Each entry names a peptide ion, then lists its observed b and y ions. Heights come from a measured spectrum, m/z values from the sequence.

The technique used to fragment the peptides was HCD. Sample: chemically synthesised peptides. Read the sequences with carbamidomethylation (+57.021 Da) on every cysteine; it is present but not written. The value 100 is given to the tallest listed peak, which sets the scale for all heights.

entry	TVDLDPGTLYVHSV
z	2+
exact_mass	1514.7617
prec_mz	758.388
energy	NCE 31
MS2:
972.515; 100 = y9
201.123; 81 = b2
316.150; 81 = b3
342.177; 36 = y3
604.309; 15 = y5
1315.653; 15 = y12
441.246; 15 = y4
1087.542; 14 = y10
486.761; 13 = y9^2
544.261; 13 = b5
875.462; 10 = y8
717.393; 6 = y6
429.234; 6 = b4
1200.626; 5 = y11
818.441; 4 = y7
205.118; 2 = y2
799.383; 1 = b8
912.467; 1 = b9
698.336; 1 = b7
1075.531; 1 = b10

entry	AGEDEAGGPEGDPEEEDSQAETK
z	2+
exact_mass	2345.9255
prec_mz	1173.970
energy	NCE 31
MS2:
1262.538; 100 = y11
1434.587; 27 = y13
663.331; 24 = y6
448.240; 20 = y4
1085.402; 19 = b12
248.160; 19 = y2
1660.682; 18 = y15
1774.725; 16 = y17
907.400; 15 = y8
373.135; 15 = b4
1036.443; 15 = y9
1717.703; 13 = y16
778.358; 13 = y7
1377.565; 12 = y12
687.258; 11 = b8
377.203; 11 = y3
630.237; 10 = b7
573.215; 10 = b6
502.178; 8 = b5
576.299; 8 = y5
913.353; 8 = b10
1165.485; 7 = y10
830.845; 6 = y15^2
859.355; 5 = y16^2
147.113; 5 = y1
923.385; 5 = y18^2
887.866; 4 = y17^2
1845.762; 4 = y18
258.108; 4 = b3
1563.629; 4 = y14

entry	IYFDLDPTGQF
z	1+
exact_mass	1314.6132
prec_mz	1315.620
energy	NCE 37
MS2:
277.155; 100 = b2
549.267; 62 = y5
539.250; 27 = b4
294.145; 19 = y2
351.166; 14 = y3
166.086; 13 = y1
452.214; 10 = y4
424.223; 6 = b3
664.294; 4 = y6

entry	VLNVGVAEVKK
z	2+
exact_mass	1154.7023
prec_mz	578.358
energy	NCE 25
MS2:
730.446; 100 = y7
943.557; 70 = y9
472.282; 56 = y9^2
327.203; 53 = b3
213.160; 42 = b2
528.824; 35 = y10^2
829.514; 26 = y8
574.356; 19 = y5
426.271; 16 = b4
673.424; 11 = y6
147.113; 7 = y1
275.208; 7 = y2
374.276; 6 = y3
483.293; 4 = b5
503.319; 4 = y4
1056.641; 4 = y10
582.361; 3 = b6
782.441; 3 = b8
881.509; 3 = b9
415.261; 1 = y8^2
653.398; 1 = b7
365.727; 1 = y7^2
1009.604; 1 = b10